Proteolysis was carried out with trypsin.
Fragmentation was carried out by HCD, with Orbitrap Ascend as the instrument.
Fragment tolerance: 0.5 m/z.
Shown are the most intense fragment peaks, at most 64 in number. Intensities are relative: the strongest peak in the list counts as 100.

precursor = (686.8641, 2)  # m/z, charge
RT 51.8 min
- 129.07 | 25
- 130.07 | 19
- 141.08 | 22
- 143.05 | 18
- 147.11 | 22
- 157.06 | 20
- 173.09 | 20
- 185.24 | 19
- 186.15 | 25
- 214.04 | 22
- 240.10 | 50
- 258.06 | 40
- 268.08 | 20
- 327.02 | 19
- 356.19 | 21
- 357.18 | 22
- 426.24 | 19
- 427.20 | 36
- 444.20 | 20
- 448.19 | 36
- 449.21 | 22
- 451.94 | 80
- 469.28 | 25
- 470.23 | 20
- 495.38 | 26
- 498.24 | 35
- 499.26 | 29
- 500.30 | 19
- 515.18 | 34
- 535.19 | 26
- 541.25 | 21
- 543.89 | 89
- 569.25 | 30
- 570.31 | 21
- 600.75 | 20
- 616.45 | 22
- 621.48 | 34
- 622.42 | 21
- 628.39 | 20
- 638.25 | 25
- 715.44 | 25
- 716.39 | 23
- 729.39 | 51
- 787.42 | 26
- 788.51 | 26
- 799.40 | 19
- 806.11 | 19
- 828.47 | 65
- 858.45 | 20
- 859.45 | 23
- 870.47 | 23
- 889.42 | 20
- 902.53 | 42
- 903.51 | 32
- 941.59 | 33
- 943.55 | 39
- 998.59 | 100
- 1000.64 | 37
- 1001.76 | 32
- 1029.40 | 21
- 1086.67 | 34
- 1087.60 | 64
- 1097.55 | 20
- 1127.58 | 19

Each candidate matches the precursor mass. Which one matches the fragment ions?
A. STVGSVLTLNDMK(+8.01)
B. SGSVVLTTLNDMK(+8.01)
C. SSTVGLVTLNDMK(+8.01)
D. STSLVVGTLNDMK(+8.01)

Option C: SSTVGLVTLNDMK(+8.01).

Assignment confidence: firm
Identified fragments:
mz,ion
515.18,y4
628.39,y5 +L
729.39,y6 +T
828.47,y7 +V
941.59,y8 +L
998.59,y9 +G
1097.55,y10 +V
858.45,b9
1087.60,b11 +ND
498.24,y4-NH3
157.06,b2-H2O
258.06,b3-H2O
357.18,b4-H2O
147.11,a2